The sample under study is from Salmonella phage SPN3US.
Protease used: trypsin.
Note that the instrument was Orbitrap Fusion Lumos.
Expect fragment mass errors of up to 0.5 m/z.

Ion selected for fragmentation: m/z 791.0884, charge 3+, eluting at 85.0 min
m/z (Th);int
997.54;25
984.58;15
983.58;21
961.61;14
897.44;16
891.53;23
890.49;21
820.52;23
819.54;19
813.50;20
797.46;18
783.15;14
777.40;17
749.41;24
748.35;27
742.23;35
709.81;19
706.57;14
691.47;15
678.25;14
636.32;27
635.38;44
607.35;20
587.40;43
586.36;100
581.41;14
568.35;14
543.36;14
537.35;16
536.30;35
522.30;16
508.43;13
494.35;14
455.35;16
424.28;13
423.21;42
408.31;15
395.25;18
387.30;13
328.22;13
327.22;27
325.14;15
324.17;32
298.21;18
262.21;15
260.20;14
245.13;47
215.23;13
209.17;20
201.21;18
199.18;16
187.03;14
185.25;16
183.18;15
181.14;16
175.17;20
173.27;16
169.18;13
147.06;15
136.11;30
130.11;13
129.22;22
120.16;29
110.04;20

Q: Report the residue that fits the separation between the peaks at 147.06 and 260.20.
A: The step is 113.14; leucine or isoleucine (L/I) has residue mass 113.08 and matches it.

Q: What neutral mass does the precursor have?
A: 2370.243 Da, obtained as 3 × (m/z − 1.00728).

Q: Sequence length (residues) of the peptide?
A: It contains 21 residues.

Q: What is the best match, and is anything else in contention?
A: AHDVIVIAAPM[+15.9949]YNFNIPTQLK - 99%

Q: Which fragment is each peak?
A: y1 147.06 | y2 260.20 | y4++ 245.13 | y5 586.36 | y7 813.50 | b2 209.17 | b3 324.17 | b4 423.21 | b5 536.30 | b6 635.38 | b7 748.35 | b8 819.54 | b9 890.49 | b10++ 494.35 | b13++ 706.57 | a2 181.14 | a4 395.25 | a6 607.35 | imm(H) 110.04 | imm(F) 120.16 | imm(Y) 136.11 | b4 M+1 424.28 | b5 M+1 537.35 | y5 M+1 587.40

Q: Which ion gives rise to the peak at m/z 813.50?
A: The peak at m/z 813.50 belongs to y7, i.e. the last 7 residues (NIPTQLK), charge 1+.